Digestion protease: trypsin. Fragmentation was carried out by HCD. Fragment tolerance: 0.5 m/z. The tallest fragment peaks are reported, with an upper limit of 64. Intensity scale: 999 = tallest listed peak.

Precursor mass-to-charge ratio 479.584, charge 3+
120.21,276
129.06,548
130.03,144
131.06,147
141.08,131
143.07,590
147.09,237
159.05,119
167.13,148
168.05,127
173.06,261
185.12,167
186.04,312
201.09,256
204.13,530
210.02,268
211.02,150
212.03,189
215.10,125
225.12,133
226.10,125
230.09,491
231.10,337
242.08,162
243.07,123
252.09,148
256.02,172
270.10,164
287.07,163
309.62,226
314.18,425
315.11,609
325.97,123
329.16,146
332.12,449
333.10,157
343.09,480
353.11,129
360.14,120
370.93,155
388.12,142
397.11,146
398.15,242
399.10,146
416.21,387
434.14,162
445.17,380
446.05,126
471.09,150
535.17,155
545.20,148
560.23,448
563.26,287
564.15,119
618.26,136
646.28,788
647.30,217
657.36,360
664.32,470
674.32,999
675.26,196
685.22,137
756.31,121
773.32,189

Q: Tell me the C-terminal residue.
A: That is lysine (K).

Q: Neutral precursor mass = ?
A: The calculation (m/z − 1.00728) × 3 returns 1435.730 Da.

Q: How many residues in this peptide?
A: The peptide has 13 residues.

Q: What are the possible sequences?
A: KGTEFTVNDLQGK
Confidence in the match: 99%

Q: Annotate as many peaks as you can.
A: 120.21 = imm(F), 129.06 = y(1)-H2O, 147.09 = y(1), 186.04 = b(2), 204.13 = y(2), 270.10 = b(3)-NH3, 287.07 = b(3), 314.18 = y(3)-H2O, 332.12 = y(3), 398.15 = b(4)-H2O, 416.21 = b(4), 445.17 = y(4), 446.05 = y(4) M+1, 560.23 = y(5), 563.26 = b(5), 564.15 = b(5) M+1, 646.28 = b(12)++ or b(6)-H2O, 664.32 = b(6), 674.32 = y(6), 675.26 = y(6) M+1, 773.32 = y(7)

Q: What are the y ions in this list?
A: y1, y2, y3, y4, y5, y6 and y7.

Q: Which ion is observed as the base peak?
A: m/z 674.32 is y(6): the last 6 residues (NDLQGK), charge 1+.

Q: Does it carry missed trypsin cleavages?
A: Yes, 1: after K1.